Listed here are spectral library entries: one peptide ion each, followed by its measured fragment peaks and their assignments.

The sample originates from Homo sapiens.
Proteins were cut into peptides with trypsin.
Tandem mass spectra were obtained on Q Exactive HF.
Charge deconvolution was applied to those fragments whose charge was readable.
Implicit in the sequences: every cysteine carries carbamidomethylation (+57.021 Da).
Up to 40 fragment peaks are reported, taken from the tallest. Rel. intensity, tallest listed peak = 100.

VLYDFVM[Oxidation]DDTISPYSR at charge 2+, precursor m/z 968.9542
m/z 120.0811, intensità 18 "imm. F"
m/z 123.0807, intensità 11
m/z 136.0759, intensità 34 "imm. Y"
m/z 175.1191, intensità 43 "y1"
m/z 184.9760, intensità 26
m/z 185.1648, intensità 41 "a2"
m/z 189.0870, intensità 8
m/z 213.1598, intensità 56 "b2"
m/z 214.9540, intensità 9
m/z 214.9611, intensità 100
m/z 219.0805, intensità 12
m/z 276.1341, intensità 8
m/z 329.0005, intensità 18
m/z 392.1810, intensità 21 "internal-LYD"
m/z 491.2501, intensità 9 "b4"
m/z 522.2672, intensità 72 "y4"
m/z 524.2463, intensità 8
m/z 609.2990, intensità 95 "y5"
m/z 610.3254, intensità 12
m/z 684.2777, intensità 9
m/z 722.3845, intensità 12 "y6"
m/z 788.4599, intensità 18
m/z 823.4306, intensità 25 "y7"
m/z 899.3679, intensità 14
m/z 910.3156, intensità 12
m/z 928.8242, intensità 8
m/z 928.8932, intensità 12
m/z 938.4587, intensità 19 "y8"
m/z 986.4019, intensità 13
m/z 1053.4847, intensità 39 "y9"
m/z 1088.4478, intensità 10
m/z 1136.5199, intensità 20 "y10-CH4SO"
m/z 1200.5205, intensità 57 "y10"
m/z 1235.5909, intensità 13 "y11-CH4SO"
m/z 1245.7092, intensità 23
m/z 1299.5880, intensità 41 "y11"
m/z 1517.8287, intensità 9
m/z 1592.5054, intensità 8
m/z 2100.6689, intensità 10
m/z 2129.0715, intensità 8
P(correct): 0.99